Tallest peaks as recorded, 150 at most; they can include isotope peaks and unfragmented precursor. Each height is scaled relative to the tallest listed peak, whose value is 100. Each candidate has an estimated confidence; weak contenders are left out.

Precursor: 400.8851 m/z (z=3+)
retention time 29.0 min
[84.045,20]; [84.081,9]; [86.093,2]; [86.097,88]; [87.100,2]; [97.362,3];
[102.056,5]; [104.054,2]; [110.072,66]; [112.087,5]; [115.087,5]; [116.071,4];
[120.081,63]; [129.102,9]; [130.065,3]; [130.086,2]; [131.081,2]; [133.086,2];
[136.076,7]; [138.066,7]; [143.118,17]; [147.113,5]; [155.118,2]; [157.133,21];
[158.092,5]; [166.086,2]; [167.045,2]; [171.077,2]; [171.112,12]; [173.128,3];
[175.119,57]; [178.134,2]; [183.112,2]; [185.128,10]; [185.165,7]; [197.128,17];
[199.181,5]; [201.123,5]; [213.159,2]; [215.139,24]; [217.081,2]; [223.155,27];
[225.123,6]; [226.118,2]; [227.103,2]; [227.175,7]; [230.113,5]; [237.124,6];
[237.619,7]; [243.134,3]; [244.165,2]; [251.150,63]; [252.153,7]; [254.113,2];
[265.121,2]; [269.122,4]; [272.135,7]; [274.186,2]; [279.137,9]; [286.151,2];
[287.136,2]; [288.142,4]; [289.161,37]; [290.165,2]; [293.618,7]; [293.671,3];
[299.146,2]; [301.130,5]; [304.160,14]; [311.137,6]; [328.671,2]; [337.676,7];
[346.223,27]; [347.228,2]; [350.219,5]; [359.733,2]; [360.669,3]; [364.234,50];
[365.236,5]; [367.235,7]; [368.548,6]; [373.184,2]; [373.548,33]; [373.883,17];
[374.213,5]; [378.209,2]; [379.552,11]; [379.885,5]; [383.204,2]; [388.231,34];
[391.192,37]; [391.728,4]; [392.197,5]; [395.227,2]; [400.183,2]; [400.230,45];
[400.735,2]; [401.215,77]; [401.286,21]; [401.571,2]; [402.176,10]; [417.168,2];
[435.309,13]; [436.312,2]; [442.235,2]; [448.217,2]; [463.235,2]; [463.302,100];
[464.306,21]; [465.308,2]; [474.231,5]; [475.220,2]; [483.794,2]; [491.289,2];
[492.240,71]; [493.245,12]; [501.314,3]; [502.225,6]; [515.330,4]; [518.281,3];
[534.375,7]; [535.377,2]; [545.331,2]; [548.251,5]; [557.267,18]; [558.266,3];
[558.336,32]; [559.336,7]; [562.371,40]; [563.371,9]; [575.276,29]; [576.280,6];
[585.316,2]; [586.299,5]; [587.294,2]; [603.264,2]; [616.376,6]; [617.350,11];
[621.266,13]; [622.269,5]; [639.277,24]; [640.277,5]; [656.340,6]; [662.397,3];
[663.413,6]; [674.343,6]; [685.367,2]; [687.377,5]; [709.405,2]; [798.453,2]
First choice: HLLVVM[Oxidation]TSER
Confidence: 0.99
Chemical formula: C51H89N15O16S | Calculated monoisotopic mass: 1199.6332 Da | Mass error: +0.2 ppm | Share of listed intensity explained: 54% | From protein: ATP synthase gamma chain (atpG, A1B8N9) | Protein's organism: Paracoccus denitrificans | Neutral mass: 1199.633 Da
What each peak is: 84.05 (imm(E-H2O)), 86.10 (imm(L/I)), 87.10 (imm(L/I) iso1), 102.06 (imm(E)), 104.05 (imm(M)), 110.07 (imm(H)), 112.09 (imm(R-NH3)), 158.09 (y1-NH3), 175.12 (y1), 185.17 (int LV-CO), 199.18 (int LL-CO), 213.16 (int LV), 217.08 (int SE), 223.16 (a2), 227.18 (int LL), 237.62 (y4-H2O^2), 251.15 (b2), 252.15 (b2 iso1), 286.15 (y2-H2O), 287.14 (y2-NH3), 304.16 (y2), 311.14 (y5-H2O^2), 346.22 (b3-H2O), 347.23 (b3-H2O iso1), 360.67 (y6-H2O^2), 364.23 (b3), 365.24 (b3 iso1), 373.18 (y3-H2O), 379.55 (prec-CH4SO^3), 379.89 (prec-CH4SO^3 iso1), 391.19 (y3), 392.20 (y3 iso1), 435.31 (a4), 436.31 (a4 iso1), 463.30 (b4), 464.31 (b4 iso1), 465.31 (b4 iso2), 474.23 (y4-H2O), 492.24 (y4), 493.25 (y4 iso1), 534.38 (a5), 535.38 (a5 iso1), 562.37 (b5), 563.37 (b5 iso1), 575.28 (y5-CH4SO), 576.28 (y5-CH4SO iso1), 621.27 (y5-H2O), 622.27 (y5-H2O iso1), 639.28 (y5), 640.28 (y5 iso1), 674.34 (y6-CH4SO), 709.41 (b6)

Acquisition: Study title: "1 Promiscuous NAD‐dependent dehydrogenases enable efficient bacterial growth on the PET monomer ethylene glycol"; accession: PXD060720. Sample organism: Paracoccus denitrificans SD1. Cell pellets lysed in detergent with heat and sonication, reduced (TCEP), alkylated (iodoacetamide), SP3 cleanup and tryptic digest, C18 desalting; nanoLC C18 reversed-phase, Orbitrap, data-independent acquisition. Conditions of this sample: material: cells. Enzyme used for proteolysis: trypsin. Instrument used: Orbitrap Exploris 480. Fragmentation used: HCD.